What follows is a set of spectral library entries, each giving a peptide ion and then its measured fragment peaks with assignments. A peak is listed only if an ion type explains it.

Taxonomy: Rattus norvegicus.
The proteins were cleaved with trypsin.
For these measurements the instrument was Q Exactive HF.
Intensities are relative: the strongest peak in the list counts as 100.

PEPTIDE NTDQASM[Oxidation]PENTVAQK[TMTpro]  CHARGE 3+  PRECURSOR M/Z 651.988
(188.103,26) (a2);
(198.087,11) (b2-18);
(199.072,8) (b2-17);
(199.108,10) (internal-PE-28);
(200.103,8) (internal-QA);
(216.098,41) (b2);
(227.103,17) (internal-PE);
(244.093,9) (internal-DQ);
(305.215,13) (whole tag);
(313.114,6) (b3-18);
(315.130,5) (internal-DQA);
(327.130,5) (internal-TDQ-18);
(331.125,9) (b3);
(341.146,22) (internal-PEN);
(345.141,5) (internal-TDQ);
(442.156,5) (b4-17);
(442.194,19) (internal-PENT);
(451.320,100) (y1);
(459.184,7) (b4);
(513.194,5) (b5-17);
(530.221,13) (b5);
(561.369,16) (y2-18);
(562.352,39) (y2-17);
(579.379,67) (y2);
(599.242,8) (b6-18);
(617.253,6) (b6);
(633.389,11) (y3-17);
(746.276,20) (b7-18);
(749.485,22) (y4);
(764.289,15) (b7);
(850.532,7) (y5);
(964.574,8) (y6);
(972.370,7) (b9-18);
(990.384,5) (b9);
(1172.651,7) (y8-18);
(1187.462,9) (b11-18);
(1190.671,6) (y8)
Assignment confidence: almost certain

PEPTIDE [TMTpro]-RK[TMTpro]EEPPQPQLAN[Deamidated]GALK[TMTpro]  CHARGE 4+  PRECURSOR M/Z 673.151
(198.124,2) (internal-PQ-28);
(226.119,9) (internal-PQ);
(244.093,3) (internal-AN[Deamidated]G);
(305.215,4) (whole tag);
(339.203,4) (internal-PQL);
(451.320,41) (y1);
(525.267,2) (internal-PQLAN[Deamidated]);
(564.405,28) (y2);
(635.442,7) (y3);
(692.464,18) (y4);
(807.491,21) (y5);
(878.527,15) (y6);
(991.619,6) (y7);
(1022.661,3) (b3);
(1123.710,3) (a4);
(1134.679,3) (b4-17);
(1151.704,20) (b4);
(1216.725,3) (y9);
(1248.757,8) (b5);
(1345.809,4) (b6);
(1445.874,33) (a7);
(1456.845,7) (b7-17);
(1473.869,100) (b7);
(1570.923,11) (b8);
(1670.985,40) (a9);
(1681.955,9) (b9-17);
(1698.979,95) (b9);
(1784.069,7) (a10);
(1812.064,23) (b10);
(1883.103,10) (b11);
(1981.105,3) (b12-17);
(1998.130,20) (b12);
(2038.131,4) (b13-17);
(2055.151,18) (b13);
(2098.192,4) (a14);
(2126.190,4) (b14)
Assignment confidence: almost certain

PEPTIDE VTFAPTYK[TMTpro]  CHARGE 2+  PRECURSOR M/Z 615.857
(120.081,63) (Imm-F);
(136.076,3) (Imm-Y);
(141.102,3) (internal-AP-28);
(169.097,2) (internal-AP);
(171.113,11) (internal-PT-28);
(173.129,8) (a2);
(181.097,4) (internal-PT-18);
(183.113,16) (b2-18);
(191.118,5) (internal-FA-28);
(199.108,10) (internal-PT);
(201.124,12) (b2);
(219.113,4) (internal-FA);
(221.129,4) (internal-TF-28);
(249.124,7) (internal-TF);
(270.145,2) (internal-APT);
(305.215,4) (whole tag);
(320.161,6) (internal-TFA);
(330.182,47) (b3-18);
(344.161,2) (internal-PTY-18);
(348.192,6) (b3);
(362.172,1) (internal-PTY);
(391.234,2) (a4);
(397.741,1) (y4-18^2);
(419.229,3) (b4);
(451.320,34) (y1);
(697.421,3) (y3-18);
(715.431,37) (y3);
(794.474,5) (y4-18);
(812.484,100) (y4);
(883.521,9) (y5);
(1030.590,2) (y6)
Assignment confidence: almost certain